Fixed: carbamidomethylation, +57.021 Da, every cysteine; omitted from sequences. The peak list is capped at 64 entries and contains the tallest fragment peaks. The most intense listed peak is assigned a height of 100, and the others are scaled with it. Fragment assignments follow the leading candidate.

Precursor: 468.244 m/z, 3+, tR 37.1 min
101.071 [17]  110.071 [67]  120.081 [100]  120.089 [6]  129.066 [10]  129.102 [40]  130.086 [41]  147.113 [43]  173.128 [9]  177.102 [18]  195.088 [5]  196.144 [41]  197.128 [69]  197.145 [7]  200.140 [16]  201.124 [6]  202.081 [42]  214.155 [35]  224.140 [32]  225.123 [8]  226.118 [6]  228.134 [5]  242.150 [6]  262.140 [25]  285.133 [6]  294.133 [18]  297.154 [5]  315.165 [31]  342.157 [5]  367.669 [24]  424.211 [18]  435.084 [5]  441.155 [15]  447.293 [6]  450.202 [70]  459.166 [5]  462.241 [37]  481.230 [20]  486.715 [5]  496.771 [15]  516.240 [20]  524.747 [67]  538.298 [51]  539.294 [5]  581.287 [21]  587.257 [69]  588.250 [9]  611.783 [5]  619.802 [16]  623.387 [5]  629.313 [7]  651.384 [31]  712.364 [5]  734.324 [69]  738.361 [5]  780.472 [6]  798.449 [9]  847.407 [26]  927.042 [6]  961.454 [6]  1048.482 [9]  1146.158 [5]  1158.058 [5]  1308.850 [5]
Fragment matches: 147.113 = y1+ +K, 262.140 = y2+ +D, 450.202 = y4+ +GM, 587.257 = y5+ +H, 294.133 = y5++, 734.324 = y6+ +F, 367.669 = y6++, 847.407 = y7+ +L, 424.211 = y7++, 961.454 = y8+ +N, 481.230 = y8++, 1048.482 = y9+ +S, 524.747 = y9++, 581.287 = y10++ +L, 242.150 = b2+ +QL, 129.102 = y1-H2O+, 130.086 = y1-NH3+, 285.133 = y5-H2O++, 516.240 = y9-NH3++, 629.313 = y11-NH3++, 224.140 = b2-H2O+, 225.123 = b2-NH3+, 538.298 = b5-H2O+, 651.384 = b6-H2O+, 798.449 = b7-H2O+, 496.771 = b9-H2O++, 619.802 = b11-H2O++, 101.071 = a1+, 214.155 = a2+, 462.241 = parent-H2O+++, 173.128 = int(LS-CO), 195.088 = int(HG), 200.140 = int(NL-CO), 201.124 = int(LS), 202.081 = int(SN), 228.134 = int(NL), 297.154 = int(LSN-H2O), 315.165 = int(LSN), 342.157 = int(FHG), 441.155 = int(HGMD), 110.071 = imm(H), 120.081 = imm(F)
Leading candidate: QLLSNLFHGMDK, 99%
Modified residues: none
Share of listed intensity explained: 83%
Bonds covered: 9 of 11

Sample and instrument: Sample from Homo sapiens. The sample: run type: fraction series; strain: Hep3B; material: cells; health: hepatocellular carcinoma; method: Q Exactive, data-dependent LC-MS/MS; fraction: fraction 16. The technique used to fragment the peptides was HCD.